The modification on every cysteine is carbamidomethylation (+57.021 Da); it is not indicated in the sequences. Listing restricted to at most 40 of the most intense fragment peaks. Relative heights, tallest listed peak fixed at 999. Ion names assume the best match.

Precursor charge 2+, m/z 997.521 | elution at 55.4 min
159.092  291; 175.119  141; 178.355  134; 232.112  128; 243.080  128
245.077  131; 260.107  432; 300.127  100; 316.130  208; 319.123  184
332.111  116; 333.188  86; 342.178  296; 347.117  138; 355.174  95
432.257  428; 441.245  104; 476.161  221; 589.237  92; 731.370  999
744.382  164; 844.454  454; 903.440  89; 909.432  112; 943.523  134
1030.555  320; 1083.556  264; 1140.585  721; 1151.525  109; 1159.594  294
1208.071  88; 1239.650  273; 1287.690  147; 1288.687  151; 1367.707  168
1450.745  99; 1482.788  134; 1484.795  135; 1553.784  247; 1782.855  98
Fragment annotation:
| m/z | ion |
|---|---|
| 159.092 | immonium W |
| 175.119 | y1 |
| 342.178 | b3 |
| 441.245 | b4 |
| 744.382 | y8 |
| 1083.556 | y11 |
| 1140.585 | y12 |
| 1239.650 | y13 |
| 1367.707 | y14 |
| 1553.784 | y15 |
Likeliest peptide: VNQVWQVGPELGPGGMIGR [probable]
Modifications: none
Theoretical neutral mass: 1993.0204 Da
Intensity explained: 31%
Backbone bonds with an ion: 8 of 18
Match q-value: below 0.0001
Observed mass: 1993.027 Da

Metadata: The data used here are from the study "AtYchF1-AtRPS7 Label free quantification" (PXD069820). The sample material stems from Arabidopsis thaliana. Conditions of this sample: material: whole seedlings; time: 11 days old. Proteolysis was carried out with trypsin. Spectra were recorded on Orbitrap Fusion Lumos using HCD fragmentation.